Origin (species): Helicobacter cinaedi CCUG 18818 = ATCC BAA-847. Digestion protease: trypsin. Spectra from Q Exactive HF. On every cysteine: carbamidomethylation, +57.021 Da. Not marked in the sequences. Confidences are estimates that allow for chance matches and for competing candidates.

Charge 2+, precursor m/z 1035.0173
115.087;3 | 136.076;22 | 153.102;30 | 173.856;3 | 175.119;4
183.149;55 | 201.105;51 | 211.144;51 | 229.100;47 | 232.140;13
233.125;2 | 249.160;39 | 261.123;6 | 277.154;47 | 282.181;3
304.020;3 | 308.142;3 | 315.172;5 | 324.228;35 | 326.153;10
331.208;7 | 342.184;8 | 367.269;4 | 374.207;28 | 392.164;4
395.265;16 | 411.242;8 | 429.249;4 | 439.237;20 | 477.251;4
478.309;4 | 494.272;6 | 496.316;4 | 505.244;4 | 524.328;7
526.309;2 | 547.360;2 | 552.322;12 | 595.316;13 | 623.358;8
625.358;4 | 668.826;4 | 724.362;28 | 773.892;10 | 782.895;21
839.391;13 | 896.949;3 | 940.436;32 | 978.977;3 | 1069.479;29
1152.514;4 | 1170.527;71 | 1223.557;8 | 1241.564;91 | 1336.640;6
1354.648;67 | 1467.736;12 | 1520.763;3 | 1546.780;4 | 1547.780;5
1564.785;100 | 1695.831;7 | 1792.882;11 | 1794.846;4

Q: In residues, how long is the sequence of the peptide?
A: A total of 18 residues.

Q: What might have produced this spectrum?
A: LYPMPILATETDETYVGR
Match confidence: near certain, 99%

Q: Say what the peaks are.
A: y(1) at 175.119, y(2) at 232.140, y(3) at 331.208, y(4) at 494.272, y(5) at 595.316, y(6) at 724.362, y(7) at 839.391, y(8) at 940.436, y(9) at 1069.479, y(10) at 1170.527, y(11) at 1241.564, y(12) at 1354.648, y(13) at 1467.736, y(14) at 1564.785, y(14)²⁺ at 782.895, y(15) at 1695.831, y(16) at 1792.882, y(16)²⁺ at 896.949, b(2) at 277.154, b(3) at 374.207, b(4) at 505.244, y(10)-H2O at 1152.514, y(11)-H2O at 1223.557, y(12)-H2O at 1336.640, y(12)-H2O²⁺ at 668.826, y(14)-H2O at 1546.780, y(14)-H2O²⁺ at 773.892, a(2) at 249.160, a(4) at 477.251, int(PI-CO) at 183.149, int(PM-CO) at 201.105, int(PI) at 211.144, int(PM) at 229.100, int(YP) at 261.123, int(PIL) at 324.228, int(PMP) at 326.153, int(MPI) at 342.184, int(YPM) at 392.164, int(PILA) at 395.265, int(PMPI) at 439.237, int(PILAT) at 496.316, int(PMPIL) at 552.322, int(PMPILA) at 623.358, int(PILATE) at 625.358, imm(Y) at 136.076, y(14)-H2O 13C at 1547.780

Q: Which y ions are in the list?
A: y1, y2, y3, y4, y5, y6, y7, y8, y9, y10, y11, y12, y13, y14, y15 and y16.

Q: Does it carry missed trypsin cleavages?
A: None present.